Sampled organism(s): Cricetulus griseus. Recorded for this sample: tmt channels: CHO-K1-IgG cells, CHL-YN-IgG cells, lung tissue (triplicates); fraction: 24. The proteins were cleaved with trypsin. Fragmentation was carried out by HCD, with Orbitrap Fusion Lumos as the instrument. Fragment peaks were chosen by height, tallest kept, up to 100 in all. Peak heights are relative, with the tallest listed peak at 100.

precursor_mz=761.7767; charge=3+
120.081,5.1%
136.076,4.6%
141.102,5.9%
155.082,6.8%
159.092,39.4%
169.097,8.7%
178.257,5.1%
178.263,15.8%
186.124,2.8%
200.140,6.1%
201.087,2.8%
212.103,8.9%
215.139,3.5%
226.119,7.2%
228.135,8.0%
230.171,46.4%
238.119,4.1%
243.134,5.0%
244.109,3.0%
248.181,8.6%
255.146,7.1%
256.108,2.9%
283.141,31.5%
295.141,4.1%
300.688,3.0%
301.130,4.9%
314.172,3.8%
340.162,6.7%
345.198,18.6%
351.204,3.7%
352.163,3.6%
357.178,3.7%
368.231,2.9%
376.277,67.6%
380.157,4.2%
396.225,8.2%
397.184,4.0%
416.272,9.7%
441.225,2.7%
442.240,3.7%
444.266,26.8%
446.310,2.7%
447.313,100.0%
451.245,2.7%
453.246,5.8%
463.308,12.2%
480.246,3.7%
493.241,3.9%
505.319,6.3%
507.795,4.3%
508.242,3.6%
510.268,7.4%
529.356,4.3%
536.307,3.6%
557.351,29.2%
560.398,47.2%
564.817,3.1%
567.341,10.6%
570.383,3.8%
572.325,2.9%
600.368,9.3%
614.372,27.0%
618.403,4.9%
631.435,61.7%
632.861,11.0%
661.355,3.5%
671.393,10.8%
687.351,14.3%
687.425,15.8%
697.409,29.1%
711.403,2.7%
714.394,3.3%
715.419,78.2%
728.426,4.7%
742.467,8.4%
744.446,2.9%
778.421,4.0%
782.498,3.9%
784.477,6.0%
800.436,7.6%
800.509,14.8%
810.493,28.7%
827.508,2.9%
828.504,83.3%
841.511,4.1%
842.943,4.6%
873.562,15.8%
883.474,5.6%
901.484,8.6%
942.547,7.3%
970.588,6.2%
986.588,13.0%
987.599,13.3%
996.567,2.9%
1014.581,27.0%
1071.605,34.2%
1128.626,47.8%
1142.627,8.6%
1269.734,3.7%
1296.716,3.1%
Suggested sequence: [TMT6plex]-DVLGTLWGGPANLEAIAK[TMT6plex]
Confidence: confident, 99%
PTMs: a TMT 6/10/11-plex tag on the N-terminus and a TMT 6/10/11-plex tag on K18 | Molecular formula: C99[13C]8H173N23[15N]2O29 | Calculated monoisotopic mass: 2282.3040 Da | Share of listed intensity explained: 77% | Backbone bonds with an ion: 15 of 17 | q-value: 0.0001 | Residues whose order the peaks leave open: P10-A11, L13-E14
Labelled peaks:
* 141.102 = int(PA-28)
* 155.082 = int(GP)
* 159.092 = imm W
* 169.097 = int(PA)
* 200.140 = int(NL-28)
* 201.087 = int(EA)
* 212.103 = int(GGP)
* 215.139 = int(TL)
* 226.119 = int(GPA)
* 228.135 = int(NL)
* 230.171 = whole tag
* 243.134 = int(LE)
* 244.109 = int(WG)
* 283.141 = int(PAN)
* 301.130 = int(WGG)
* 314.172 = int(LEA)
* 340.162 = int(GPAN)
* 345.198 = b_1
* 357.178 = int(NLE)
* 376.277 = y_1
* 396.225 = int(PANL)
* 416.272 = a_2
* 444.266 = b_2
* 447.313 = y_2
* 529.356 = a_3
* 557.351 = b_3
* 560.398 = y_3
* 614.372 = b_4
* 631.435 = y_4
* 687.425 = a_5
* 697.409 = b_5-18
* 715.419 = b_5
* 742.467 = y_5-18
* 800.509 = a_6
* 810.493 = b_6-18
* 828.504 = b_6
* 873.562 = y_6
* 986.588 = a_7
* 987.599 = y_7
* 996.567 = b_7-18
* 1014.581 = b_7
* 1071.605 = b_8
* 1128.626 = b_9
* 1269.734 = y_11
* 1296.716 = b_11